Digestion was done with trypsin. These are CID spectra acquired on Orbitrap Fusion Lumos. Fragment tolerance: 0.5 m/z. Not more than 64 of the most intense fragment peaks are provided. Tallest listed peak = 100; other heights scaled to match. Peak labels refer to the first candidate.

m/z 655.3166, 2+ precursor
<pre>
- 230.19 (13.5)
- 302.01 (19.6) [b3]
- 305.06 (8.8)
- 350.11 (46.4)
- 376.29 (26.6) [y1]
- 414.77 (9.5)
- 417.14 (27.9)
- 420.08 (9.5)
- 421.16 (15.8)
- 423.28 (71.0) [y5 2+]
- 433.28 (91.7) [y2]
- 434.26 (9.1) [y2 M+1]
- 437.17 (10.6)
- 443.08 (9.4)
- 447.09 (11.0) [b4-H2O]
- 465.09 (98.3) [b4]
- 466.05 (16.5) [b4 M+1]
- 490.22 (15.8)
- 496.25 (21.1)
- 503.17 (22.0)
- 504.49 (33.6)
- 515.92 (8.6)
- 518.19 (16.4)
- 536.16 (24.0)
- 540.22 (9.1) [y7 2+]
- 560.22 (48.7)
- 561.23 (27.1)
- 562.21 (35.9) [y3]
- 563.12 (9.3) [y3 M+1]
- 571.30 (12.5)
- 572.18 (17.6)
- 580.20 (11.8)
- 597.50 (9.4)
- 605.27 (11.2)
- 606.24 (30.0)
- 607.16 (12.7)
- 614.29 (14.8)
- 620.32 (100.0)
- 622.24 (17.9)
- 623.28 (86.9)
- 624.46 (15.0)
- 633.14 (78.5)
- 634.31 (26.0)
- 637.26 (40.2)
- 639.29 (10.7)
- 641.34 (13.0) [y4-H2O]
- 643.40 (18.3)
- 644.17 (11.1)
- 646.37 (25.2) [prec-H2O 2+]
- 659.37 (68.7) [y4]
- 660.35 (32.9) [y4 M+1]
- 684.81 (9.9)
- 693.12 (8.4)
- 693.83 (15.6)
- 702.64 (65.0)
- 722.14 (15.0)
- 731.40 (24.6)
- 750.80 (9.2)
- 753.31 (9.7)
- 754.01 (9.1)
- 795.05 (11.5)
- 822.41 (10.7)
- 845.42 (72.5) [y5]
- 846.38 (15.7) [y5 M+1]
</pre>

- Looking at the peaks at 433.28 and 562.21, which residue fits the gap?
  The residue mass of glutamate (E) is 129.04, which matches the gap of 128.93.

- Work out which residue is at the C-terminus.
  That is lysine (K).

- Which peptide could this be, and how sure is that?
  DDAYWPEGK(+229.16) (99%)

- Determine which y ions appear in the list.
  y1, y2, y3, y4, y5 and y7.

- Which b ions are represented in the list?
  b3 and b4.

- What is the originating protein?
  Scaffold attachment factor B2 (SAFB2, Q14151), residues 738 to 746.

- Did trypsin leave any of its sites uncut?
  Missed sites: 0.